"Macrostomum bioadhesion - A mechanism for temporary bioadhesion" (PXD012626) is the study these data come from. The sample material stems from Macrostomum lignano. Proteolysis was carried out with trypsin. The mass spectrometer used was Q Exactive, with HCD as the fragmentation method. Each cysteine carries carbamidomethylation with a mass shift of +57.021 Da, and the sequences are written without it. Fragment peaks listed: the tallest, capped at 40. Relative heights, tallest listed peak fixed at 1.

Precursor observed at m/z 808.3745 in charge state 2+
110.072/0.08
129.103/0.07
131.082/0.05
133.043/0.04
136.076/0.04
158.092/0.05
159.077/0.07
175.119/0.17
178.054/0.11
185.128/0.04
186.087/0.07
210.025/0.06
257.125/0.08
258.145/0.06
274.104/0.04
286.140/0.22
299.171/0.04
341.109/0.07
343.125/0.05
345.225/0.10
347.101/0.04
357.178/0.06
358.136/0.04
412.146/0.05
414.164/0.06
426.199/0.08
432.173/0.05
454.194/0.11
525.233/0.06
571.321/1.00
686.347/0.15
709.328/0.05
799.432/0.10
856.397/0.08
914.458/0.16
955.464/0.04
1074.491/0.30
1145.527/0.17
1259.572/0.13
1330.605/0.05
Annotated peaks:
y1 +R 175.119
y3 +AV 345.225
y5 +PE 571.321
y6 +D 686.347
y7 +I 799.432
y8 +D 914.458
y9 +C 1074.491
y10 +A 1145.527
y11 +N 1259.572
y12 +A 1330.605
b3 +GDI 286.140
b4 +A 357.178
y1-NH3 158.092
b5-NH3 454.194
b6-NH3 525.233
a3 258.145
int IA 185.128
int AN 186.087
int ANA 257.125
int IAN 299.171
int ACD 347.101
immonium C(cam) 133.043
Hits:
- GDIANACDIDPEAVR, probability 99%
Mods: only the fixed ones | Formula: C65H106N20O26S | Matched intensity: 75% | Precursor neutral mass: 1614.734 Da | Residues whose order the peaks leave open: G1-I3, P11-E12, A13-V14